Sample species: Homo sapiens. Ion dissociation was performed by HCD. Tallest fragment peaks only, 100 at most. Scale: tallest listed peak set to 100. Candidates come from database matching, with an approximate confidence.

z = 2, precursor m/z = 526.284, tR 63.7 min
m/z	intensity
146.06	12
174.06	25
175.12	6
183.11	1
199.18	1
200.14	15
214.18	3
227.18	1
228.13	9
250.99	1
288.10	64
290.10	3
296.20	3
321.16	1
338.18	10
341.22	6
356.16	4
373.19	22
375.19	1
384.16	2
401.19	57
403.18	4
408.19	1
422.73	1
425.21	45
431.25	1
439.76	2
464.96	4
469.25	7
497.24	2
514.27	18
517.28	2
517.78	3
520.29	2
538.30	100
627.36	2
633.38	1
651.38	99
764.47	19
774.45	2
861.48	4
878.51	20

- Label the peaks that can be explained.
  146.06 = a1+ | 174.06 = b1+ | 175.12 = y1+ | 199.18 = internal-LL-CO | 200.14 = internal-NL-CO | 227.18 = internal-LL | 228.13 = internal-NL | 288.10 = b2+ | 321.16 = y2-NH3+ | 338.18 = y2+ | 341.22 = internal-NLL | 373.19 = a3+ | 384.16 = b3-NH3+ | 401.19 = b3+ | 408.19 = y3-NH3+ | 425.21 = y3+ | 431.25 = y7-NH3++ | 439.76 = y7++ | 497.24 = b4-NH3+ | 514.27 = b4+ | 517.28 = p-H2O++ | 517.78 = p-NH3++ | 520.29 = y4-H2O+ | 538.30 = y4+ | 627.36 = b5+ | 633.38 = y5-H2O+ | 651.38 = y5+ | 764.47 = y6+ | 861.48 = y7-NH3+ | 878.51 = y7+

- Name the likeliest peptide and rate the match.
  (+42.01)-MNLLLSYR, 0.99

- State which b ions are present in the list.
  b1, b2, b3, b4 and b5.